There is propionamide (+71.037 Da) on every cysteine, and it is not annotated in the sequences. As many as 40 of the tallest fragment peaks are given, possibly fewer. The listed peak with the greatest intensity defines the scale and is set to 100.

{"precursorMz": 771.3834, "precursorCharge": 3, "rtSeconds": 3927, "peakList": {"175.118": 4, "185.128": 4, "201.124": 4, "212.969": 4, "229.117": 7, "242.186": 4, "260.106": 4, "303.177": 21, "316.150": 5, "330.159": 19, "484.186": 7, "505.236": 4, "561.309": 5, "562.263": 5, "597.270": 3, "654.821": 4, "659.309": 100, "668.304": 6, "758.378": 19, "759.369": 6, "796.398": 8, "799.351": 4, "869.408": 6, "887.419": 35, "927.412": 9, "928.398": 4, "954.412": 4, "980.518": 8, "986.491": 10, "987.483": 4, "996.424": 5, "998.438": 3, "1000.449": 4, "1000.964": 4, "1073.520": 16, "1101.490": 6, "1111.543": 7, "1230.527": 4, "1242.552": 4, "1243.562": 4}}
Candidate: ALKPPCDLAMQSVEVPGSDGAR
Match probability: 99%
Close rivals: none found
PTMs: only the fixed ones
Molecular formula: C97H162N28O33S2
Theoretical neutral mass: 2311.1301 Da
Intensity explained: 80%
Cleavages seen: 13 of 21
Protein: Long-chain-fatty-acid--CoA ligase (ACSL1, A0AAA9TPD6)
Taxon: Bos taurus
Peak assignments:
175.12	y1
185.13	b2
201.12	DL-CO internal
229.12	DL internal
242.19	LK internal
260.11	MQ internal
303.18	y3
316.15	SVE internal
330.16	y7++
484.19	PPCD internal
505.24	y5
562.26	y6
597.27	PPCDL internal
654.82	b12-H2O++
659.31	y7
668.30	PPCDLA internal
758.38	y8
796.40	b7
869.41	y9-H2O
887.42	y9
980.52	b9
986.49	y10
1000.45	y19++
1073.52	y11

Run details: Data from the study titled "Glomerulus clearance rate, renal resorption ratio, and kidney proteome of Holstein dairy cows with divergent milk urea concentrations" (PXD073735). Sample: Bos taurus. Conditions of this sample: strain: German Holstein; material: kidney cortex and medulla; medium: total mixed ration, 15% crude protein. Proteins were cut into peptides with trypsin. Instrument for these spectra: Q Exactive HF.